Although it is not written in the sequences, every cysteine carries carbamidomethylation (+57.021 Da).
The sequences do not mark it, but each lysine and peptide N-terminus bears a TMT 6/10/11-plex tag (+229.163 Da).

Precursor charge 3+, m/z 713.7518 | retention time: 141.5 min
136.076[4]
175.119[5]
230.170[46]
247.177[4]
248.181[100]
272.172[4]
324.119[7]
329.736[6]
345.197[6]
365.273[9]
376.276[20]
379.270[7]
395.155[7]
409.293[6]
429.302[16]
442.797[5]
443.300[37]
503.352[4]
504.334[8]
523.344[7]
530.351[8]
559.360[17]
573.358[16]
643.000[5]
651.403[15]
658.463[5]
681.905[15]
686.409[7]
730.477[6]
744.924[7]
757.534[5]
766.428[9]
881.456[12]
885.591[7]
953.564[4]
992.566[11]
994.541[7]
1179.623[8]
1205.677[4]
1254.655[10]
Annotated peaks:
230.170 cleaved tag
443.300 b4++
376.276 y1
573.358 b6++
651.403 y3
881.456 y5
1254.655 y8
766.428 y4
504.334 y2
885.591 b4
994.541 y6
379.270 b3++
744.924 b9++
329.736 b2++
658.463 b2
757.534 b3
136.076 imm Y
Peptide call: AKVQPYLDDFQK (99%)
Modifications: only the fixed ones
Elemental formula: C91[13C]12H162N19[15N]3O26
Calculated mass: 2138.2344 Da
Matched intensity: 45%
Backbone bonds with an ion: 9 of 11
Residues the ladder does not order: A1-K2, P5-Y6

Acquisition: Sampled organism(s): Homo sapiens. Experimental condition: material: lung tissue; clinical group: never-smoker lung adenocarcinoma without EGFR or ALK alteration; extract: tryptic peptides, high-pH reversed-phase fraction, global proteome; fraction: 12. Proteolysis: trypsin. Fragmentation: HCD; instrument: Q Exactive.